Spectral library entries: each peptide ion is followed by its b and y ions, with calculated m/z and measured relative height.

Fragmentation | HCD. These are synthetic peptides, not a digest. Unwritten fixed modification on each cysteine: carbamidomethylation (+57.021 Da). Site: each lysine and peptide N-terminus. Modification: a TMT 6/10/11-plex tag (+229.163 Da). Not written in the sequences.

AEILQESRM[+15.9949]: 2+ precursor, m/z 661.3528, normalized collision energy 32
166.053 15 y(1)
301.207 20 b(1)
409.186 36 y(3)
430.250 52 b(2)
543.334 46 b(3)
578.830 61 b(8)²⁺
656.418 64 b(4)
666.288 7 y(5)
779.372 9 y(6)
784.477 65 b(5)
892.456 12 y(7)
913.519 100 b(6)
1000.551 28 b(7)
1021.498 11 y(8)

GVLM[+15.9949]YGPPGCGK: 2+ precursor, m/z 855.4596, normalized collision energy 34
287.192 32 b(1)
376.276 16 y(1)
386.260 84 b(2)
422.731 20 y(6)²⁺
433.297 27 y(2)
451.242 3 y(7)²⁺
499.344 77 b(3)
593.328 13 y(3)
646.380 30 b(4)
650.349 15 y(4)
747.402 41 y(5)
809.443 17 b(5)
844.455 100 y(6)
866.464 23 b(6)
901.476 81 y(7)
963.517 2 b(7)
1064.540 32 y(8)
1211.575 5 y(9)
1277.622 1 b(10)
1324.659 3 y(10)
1334.643 1 b(11)

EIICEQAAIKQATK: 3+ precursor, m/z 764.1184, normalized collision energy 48
359.213 100 b(1)
376.276 17 y(1)
472.297 46 b(2)
477.323 10 y(2)
517.342 1 y(5)²⁺
548.361 10 y(3)
585.381 24 b(3)
676.419 5 y(4)
745.412 9 b(4)
874.454 8 b(5)
1002.513 7 b(6)
1033.677 1 y(5)
1073.550 5 b(7)
1144.587 2 b(8)

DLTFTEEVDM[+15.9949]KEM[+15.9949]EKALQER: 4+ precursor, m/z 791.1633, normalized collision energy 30
175.119 100 y(1)
345.197 67 b(1)
487.303 33 y(6)²⁺
559.329 67 b(3)
628.343 100 y(11)³⁺
706.397 33 b(4)
936.488 33 b(6)
1065.530 33 b(7)
1279.625 67 b(9)

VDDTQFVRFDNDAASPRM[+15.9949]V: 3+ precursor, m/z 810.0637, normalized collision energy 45
118.086 2 y(1)
265.122 2 y(2)
329.239 30 b(1)
444.266 52 b(2)
518.276 3 y(4)
559.292 100 b(3)
595.822 9 b(8)²⁺
660.340 36 b(4)
726.870 23 b(10)²⁺
747.362 5 y(13)²⁺
783.891 6 b(11)²⁺
788.399 59 b(5)
841.405 44 b(12)²⁺
876.923 11 b(13)²⁺
912.442 22 b(14)²⁺
935.467 23 b(6)
955.958 3 b(15)²⁺
1034.536 7 b(7)
1238.547 7 y(11)

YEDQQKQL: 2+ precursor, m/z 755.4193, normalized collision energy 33
393.234 28 b(1)
522.276 25 b(2)
617.418 20 y(3)
625.843 50 b(6)²⁺
637.303 100 b(3)
689.872 74 b(7)²⁺
745.477 13 y(4)
765.362 15 b(4)
873.536 61 y(5)
893.420 15 b(5)
988.562 17 y(6)
1117.605 19 y(7)